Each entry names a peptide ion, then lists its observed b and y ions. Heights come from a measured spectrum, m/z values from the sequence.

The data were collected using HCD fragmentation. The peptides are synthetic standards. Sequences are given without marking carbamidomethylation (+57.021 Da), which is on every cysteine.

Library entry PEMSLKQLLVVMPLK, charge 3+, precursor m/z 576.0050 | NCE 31
1369.758 | 1 b12 / 1281.833 | 1 y11 / 1238.718 | 4 b11 / 1168.749 | 3 y10 / 1139.649 | 4 b10 /
1040.654 | 17 y9 / 927.497 | 15 b8 / 912.595 | 36 y8 / 814.978 | 31 y14++ / 814.413 | 10 b7 /
799.511 | 62 y7 / 750.456 | 43 y13++ / 686.427 | 83 y6 / 684.936 | 10 y12++ / 641.420 | 4 y11++ /
619.862 | 12 b11++ / 587.359 | 59 y5 / 584.878 | 10 y10++ / 570.328 | 33 b10++ / 558.259 | 23 b5 /
520.794 | 13 b9++ / 488.290 | 39 y4 / 464.252 | 28 b8++ / 445.175 | 11 b4 / 407.710 | 18 b7++ /
358.143 | 16 b3 / 357.250 | 100 y3 / 343.717 | 2 y6++ / 294.183 | 2 y5++ / 260.197 | 6 y2 /
227.103 | 55 b2 / 147.113 | 23 y1

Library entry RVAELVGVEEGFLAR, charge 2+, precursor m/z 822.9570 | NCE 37
1488.806 | 29 y14 / 1470.795 | 12 b14 / 1399.758 | 13 b13 / 1389.737 | 30 y13 / 1318.700 | 11 y12 /
1286.674 | 37 b12 / 1189.658 | 38 y11 / 1139.605 | 51 b11 / 1082.584 | 30 b10 / 1076.573 | 41 y10 /
977.505 | 66 y9 / 953.541 | 45 b9 / 920.484 | 8 y8 / 824.499 | 31 b8 / 821.415 | 16 y7 /
725.430 | 29 b7 / 692.373 | 43 y6 / 668.409 | 28 b6 / 570.306 | 6 b11++ / 569.341 | 17 b5 /
563.330 | 78 y5 / 541.796 | 3 b10++ / 506.309 | 2 y4 / 477.274 | 3 b9++ / 456.257 | 35 b4 /
412.753 | 5 b8++ / 363.219 | 3 b7++ / 359.240 | 5 y3 / 327.214 | 7 b3 / 256.177 | 7 b2 /
246.156 | 12 y2 / 175.119 | 100 y1

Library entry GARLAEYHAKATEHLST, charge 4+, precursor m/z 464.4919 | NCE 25
768.389 | 17 b14++ / 761.394 | 9 b7 / 629.315 | 5 y11++ / 598.331 | 28 b6 / 579.301 | 100 b16+++ /
550.290 | 70 b15+++ / 549.296 | 14 b10++ / 547.783 | 5 y10++ / 512.595 | 96 b14+++ / 469.288 | 6 b5 /
419.879 | 14 y11+++ / 235.148 | 7 b5++ / 207.098 | 52 y2 / 120.066 | 85 y1

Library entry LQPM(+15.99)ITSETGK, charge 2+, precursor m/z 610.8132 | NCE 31
979.477 | 56 y9 / 882.424 | 5 y8 / 735.388 | 13 y7 / 622.304 | 11 y6 / 521.257 | 5 y5 /
490.242 | 100 y9++ / 441.715 | 1 y8++ / 434.225 | 1 y4 / 305.182 | 4 y3 / 242.150 | 26 b2 /
204.134 | 3 y2 / 147.113 | 2 y1

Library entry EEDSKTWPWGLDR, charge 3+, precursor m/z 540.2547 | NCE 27
1030.510 | 4 y8 / 973.426 | 1 b8 / 929.463 | 4 y7 / 745.357 | 7 y12++ / 743.383 | 50 y6 /
690.294 | 1 b6 / 680.836 | 17 y11++ / 646.331 | 55 y5 / 623.322 | 10 y10++ / 579.806 | 3 y9++ /
465.235 | 3 y7++ / 460.251 | 100 y4 / 403.230 | 8 y3 / 372.195 | 72 y6++ / 290.146 | 4 y2 /
259.092 | 3 b2 / 175.119 | 10 y1

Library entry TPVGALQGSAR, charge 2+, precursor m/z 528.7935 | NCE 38
955.532 | 4 y10 / 858.479 | 47 y9 / 759.411 | 100 y8 / 702.389 | 13 y7 / 631.352 | 22 y6 /
518.268 | 19 y5 / 478.270 | 15 y10++ / 426.235 | 3 b5 / 390.210 | 14 y4 / 355.198 | 5 b4 /
333.188 | 2 y3 / 298.176 | 7 b3 / 246.156 | 2 y2 / 199.108 | 24 b2 / 175.119 | 18 y1